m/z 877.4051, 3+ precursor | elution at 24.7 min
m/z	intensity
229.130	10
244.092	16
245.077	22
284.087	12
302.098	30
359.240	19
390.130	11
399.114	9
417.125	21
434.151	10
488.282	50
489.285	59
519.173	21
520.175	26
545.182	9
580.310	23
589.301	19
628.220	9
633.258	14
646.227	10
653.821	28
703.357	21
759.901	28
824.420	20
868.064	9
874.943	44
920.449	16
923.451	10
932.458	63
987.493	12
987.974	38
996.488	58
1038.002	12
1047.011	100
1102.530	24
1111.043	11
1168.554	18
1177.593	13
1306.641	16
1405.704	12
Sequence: [Acetyl]-DGEGHTQDTELVETRPAGDGTFQK
Confidence: good
Share of listed intensity explained: 59%
Backbone bonds with an ion: 11 of 23
Source protein: HLA class I histocompatibility antigen, alpha chain E (HLA-E, P13747)
Location: 241-264
Species: Homo sapiens
Order taken from the database: D1-H5, T14-R15, P16-D19, G20-K24
Annotation: 244.09 = internal QD; 520.18 = b5-H2O; 580.31 = y5; 589.30 = y11(2+); 653.82 = y12(2+); 703.36 = y13(2+); 759.90 = y14(2+); 824.42 = y15(2+); 874.94 = y16(2+); 920.45 = y9; 923.45 = y17-H2O(2+); 932.46 = y17(2+); 987.97 = y18-NH3(2+); 996.49 = y18(2+); 1038.00 = y19-H2O(2+); 1047.01 = y19(2+); 1177.59 = y11; 1306.64 = y12; 1405.70 = y13

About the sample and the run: Sample source (organism): Homo sapiens. Sample conditions: run type: fraction series; strain: Hep3B; material: cells; health: hepatocellular carcinoma; method: Q Exactive, data-dependent LC-MS/MS; fraction: fraction 16. Ions fragmented via HCD.